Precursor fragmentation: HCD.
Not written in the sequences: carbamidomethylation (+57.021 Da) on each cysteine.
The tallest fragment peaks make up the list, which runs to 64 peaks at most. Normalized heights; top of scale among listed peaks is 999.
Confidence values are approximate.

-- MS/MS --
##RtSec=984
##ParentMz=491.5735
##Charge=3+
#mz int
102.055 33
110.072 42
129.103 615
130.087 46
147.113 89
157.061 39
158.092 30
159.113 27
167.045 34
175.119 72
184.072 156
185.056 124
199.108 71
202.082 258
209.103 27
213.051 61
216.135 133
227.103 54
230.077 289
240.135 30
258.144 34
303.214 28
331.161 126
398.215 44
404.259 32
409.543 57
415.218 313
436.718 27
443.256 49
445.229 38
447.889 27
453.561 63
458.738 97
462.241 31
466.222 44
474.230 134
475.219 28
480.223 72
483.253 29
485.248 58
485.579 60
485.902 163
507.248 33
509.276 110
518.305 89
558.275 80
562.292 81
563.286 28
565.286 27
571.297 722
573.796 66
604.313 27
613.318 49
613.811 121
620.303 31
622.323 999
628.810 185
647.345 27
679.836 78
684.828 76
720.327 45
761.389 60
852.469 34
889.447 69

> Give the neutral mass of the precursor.
1471.699 Da, where the mass equals 3 times (m/z − 1.00728).

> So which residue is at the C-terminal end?
Lysine [K].

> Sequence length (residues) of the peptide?
A total of 12 residues.

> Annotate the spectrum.
ion	m/z
y(1)+ +K	147.113
y(2)+ +R	303.214
y(3)+ +T	404.259
y(4)+ +N	518.305
y(5)+ +E	647.345
y(6)+ +N	761.389
y(7)+ +Q	889.447
y(7)++	445.229
y(8)++ +K	509.276
y(9)++ +E	573.796
y(10)++ +P	622.323
y(10)+++	415.218
y(11)++ +D	679.836
y(11)+++	453.561
b(2)+ +ND	230.077
y(1)-H2O+	129.103
y(1)-NH3+	130.087
y(7)-NH3++	436.718
y(9)-NH3++	565.286
y(10)-H2O++	613.318
y(10)-NH3++	613.811
b(2)-NH3+	213.051
a(2)+	202.082
p-NH3+++	485.902
internal PE-CO	199.108
internal PE	227.103
internal EK-H2O	240.135
internal EK	258.144
internal PEKQ	483.253
imm E	102.055

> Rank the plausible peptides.
NDPEKQNENTRK, 0.90